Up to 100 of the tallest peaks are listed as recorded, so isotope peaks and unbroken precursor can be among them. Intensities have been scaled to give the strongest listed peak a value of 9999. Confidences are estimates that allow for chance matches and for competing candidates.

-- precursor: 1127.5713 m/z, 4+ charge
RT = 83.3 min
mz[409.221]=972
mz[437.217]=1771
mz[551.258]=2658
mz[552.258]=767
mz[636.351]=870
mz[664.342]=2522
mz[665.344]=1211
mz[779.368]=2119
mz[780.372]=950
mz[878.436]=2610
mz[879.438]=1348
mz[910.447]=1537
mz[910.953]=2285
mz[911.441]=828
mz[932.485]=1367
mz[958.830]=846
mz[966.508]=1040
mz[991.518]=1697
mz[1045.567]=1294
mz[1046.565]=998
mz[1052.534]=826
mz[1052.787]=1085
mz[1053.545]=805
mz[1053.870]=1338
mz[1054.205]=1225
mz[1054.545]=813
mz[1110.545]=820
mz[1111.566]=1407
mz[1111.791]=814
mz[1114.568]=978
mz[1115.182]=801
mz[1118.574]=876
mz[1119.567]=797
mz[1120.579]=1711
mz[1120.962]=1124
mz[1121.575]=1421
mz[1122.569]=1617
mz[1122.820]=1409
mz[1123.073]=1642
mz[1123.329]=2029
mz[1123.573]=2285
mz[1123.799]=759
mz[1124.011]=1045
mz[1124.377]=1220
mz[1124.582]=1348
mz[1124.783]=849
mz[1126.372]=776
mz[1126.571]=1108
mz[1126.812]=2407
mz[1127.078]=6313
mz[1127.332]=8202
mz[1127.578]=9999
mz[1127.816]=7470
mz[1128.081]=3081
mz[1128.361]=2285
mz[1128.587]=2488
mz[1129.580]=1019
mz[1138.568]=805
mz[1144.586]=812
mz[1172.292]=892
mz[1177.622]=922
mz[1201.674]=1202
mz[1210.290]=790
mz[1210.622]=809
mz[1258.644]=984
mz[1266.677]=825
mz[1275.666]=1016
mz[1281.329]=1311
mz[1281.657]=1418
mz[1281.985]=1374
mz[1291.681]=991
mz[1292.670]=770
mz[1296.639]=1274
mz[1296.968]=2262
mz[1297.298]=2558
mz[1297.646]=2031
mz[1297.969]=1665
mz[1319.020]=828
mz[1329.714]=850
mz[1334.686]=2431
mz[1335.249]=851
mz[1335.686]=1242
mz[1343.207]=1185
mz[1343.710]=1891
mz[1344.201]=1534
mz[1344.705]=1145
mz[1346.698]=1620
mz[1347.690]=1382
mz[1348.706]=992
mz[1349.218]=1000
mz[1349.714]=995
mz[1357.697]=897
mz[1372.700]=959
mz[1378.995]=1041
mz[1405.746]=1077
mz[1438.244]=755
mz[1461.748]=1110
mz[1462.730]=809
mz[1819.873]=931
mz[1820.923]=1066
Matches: no peptide assigned

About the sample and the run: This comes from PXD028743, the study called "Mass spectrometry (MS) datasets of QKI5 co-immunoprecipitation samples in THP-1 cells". The origin of the sample is Homo sapiens. The sample: strain: THP-1; material: nuclear lysate; treatment: anti-QKI5 immunoprecipitation. The proteins were cleaved with trypsin. The instrument was Q Exactive, and the fragmentation method was HCD.